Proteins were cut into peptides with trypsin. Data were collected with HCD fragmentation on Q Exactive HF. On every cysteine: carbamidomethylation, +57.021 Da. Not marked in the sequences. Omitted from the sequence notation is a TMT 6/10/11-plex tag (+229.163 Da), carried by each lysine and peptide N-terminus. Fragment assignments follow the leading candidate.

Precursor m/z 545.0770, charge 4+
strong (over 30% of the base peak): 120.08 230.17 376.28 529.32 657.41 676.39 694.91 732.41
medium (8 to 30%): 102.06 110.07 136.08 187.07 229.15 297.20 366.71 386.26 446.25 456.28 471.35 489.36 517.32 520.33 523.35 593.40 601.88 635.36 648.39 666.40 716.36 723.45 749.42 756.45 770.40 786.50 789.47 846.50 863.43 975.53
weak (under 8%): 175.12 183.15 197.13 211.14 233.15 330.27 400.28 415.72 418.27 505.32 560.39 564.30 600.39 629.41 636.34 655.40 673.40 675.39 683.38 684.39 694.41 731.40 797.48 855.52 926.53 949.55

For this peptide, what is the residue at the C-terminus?
Residue: lysine (K).

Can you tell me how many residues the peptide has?
14 residues.

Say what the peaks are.
376.28 y1 | 520.33 y3 | 635.36 y4 | 732.41 y5 | 366.71 y5(2+) | 601.88 y7(2+) | 666.40 y8(2+) | 694.91 y9(2+) | 400.28 b2 | 529.32 b3 | 676.39 b4 | 789.47 b5 | 846.50 b6 | 975.53 b7 | 723.45 b9(2+) | 648.39 a4 | 187.07 internal GE | 471.35 internal IK | 600.39 internal EIK | 657.41 internal GEIK | 102.06 immonium E | 120.08 immonium F | 230.17 cleaved tag

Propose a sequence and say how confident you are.
GLEFIGEIKPDGSK
Confidence: 99%

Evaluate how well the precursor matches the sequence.
The error is +3.5 ppm, given a calculated m/z of 545.0751.